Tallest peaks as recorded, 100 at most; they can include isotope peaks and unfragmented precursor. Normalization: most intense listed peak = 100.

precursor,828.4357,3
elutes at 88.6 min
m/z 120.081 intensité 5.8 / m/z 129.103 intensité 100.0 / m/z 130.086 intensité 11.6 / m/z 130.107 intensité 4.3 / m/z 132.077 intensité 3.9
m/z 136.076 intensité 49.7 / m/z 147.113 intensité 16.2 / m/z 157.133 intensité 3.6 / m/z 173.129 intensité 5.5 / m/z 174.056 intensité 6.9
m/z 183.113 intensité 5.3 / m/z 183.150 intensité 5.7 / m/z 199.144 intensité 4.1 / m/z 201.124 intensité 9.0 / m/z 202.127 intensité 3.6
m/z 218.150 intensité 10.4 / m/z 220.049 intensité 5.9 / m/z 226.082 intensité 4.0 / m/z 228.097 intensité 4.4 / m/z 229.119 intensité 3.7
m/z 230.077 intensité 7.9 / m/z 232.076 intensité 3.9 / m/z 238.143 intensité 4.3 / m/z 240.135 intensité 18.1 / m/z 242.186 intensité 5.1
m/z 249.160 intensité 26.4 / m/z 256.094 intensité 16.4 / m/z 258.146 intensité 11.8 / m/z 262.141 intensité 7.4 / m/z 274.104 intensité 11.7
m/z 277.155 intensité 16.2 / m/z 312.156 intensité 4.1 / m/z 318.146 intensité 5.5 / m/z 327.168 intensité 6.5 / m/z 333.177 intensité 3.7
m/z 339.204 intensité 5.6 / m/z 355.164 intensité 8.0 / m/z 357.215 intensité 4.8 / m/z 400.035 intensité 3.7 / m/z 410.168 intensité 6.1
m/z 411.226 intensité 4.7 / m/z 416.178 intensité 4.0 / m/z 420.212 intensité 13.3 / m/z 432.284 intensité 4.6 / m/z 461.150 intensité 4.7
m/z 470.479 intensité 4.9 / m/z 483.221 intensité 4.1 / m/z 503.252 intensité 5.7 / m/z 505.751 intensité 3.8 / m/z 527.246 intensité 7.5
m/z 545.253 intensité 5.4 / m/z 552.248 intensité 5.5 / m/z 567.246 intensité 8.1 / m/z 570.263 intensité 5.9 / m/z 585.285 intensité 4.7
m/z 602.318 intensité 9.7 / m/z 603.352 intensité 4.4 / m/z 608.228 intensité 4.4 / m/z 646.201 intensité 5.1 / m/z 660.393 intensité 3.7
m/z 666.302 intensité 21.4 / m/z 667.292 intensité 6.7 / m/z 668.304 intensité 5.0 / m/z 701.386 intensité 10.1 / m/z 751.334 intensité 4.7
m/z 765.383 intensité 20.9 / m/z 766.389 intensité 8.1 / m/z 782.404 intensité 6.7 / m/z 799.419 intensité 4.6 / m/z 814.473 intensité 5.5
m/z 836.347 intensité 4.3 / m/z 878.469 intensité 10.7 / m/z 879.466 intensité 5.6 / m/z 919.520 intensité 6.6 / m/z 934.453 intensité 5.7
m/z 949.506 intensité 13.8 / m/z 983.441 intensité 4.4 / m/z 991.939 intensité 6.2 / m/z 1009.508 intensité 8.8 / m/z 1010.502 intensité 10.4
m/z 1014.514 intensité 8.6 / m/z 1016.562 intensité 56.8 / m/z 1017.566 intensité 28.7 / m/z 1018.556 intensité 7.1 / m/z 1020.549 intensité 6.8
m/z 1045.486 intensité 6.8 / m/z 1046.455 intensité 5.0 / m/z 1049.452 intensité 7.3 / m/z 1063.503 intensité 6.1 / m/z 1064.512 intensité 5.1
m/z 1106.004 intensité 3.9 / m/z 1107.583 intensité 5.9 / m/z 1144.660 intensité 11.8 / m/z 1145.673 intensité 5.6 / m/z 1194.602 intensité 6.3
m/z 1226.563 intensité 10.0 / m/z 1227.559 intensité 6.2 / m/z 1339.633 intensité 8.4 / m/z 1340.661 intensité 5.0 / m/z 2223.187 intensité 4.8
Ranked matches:
- KEVVFDTDEYIKPGTTVETLAK (very strong)
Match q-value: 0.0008; Order not shown by the fragments: K1-E2, D6-D8, G14-T16, V17-E18, T19-L20
Peaks accounted for: 129.10 y1-H2O, 1016.56 y10, 136.08 imm Y, 1017.57 y10+i, 240.14 b2-H2O, 147.11 y1, 1144.66 y11, 258.15 b2, 130.09 y1-NH3, 218.15 y2, 1226.56 b10, 201.12 y2-NH3, 1014.51 y18²⁺, 1339.63 b11, 1045.49 b9-H2O, 919.52 y9, 1227.56 b10+i, 1063.50 b9, 120.08 imm F, 934.45 b8, 1145.67 y11+i, 339.20 b3-H2O, 1064.51 b9+i, 357.22 b3, 461.15 int. DTDE, 432.28 y4, 603.35 b5, 130.11 y1-H2O+i, 660.39 y6

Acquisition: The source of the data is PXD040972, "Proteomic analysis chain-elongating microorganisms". Sample conditions: organism: Clostridium kluyveri-dominated enrichment culture; material: cell pellet; medium: mineral medium. Proteolysis was carried out with trypsin. The spectra come from Q Exactive, and fragmentation was by HCD.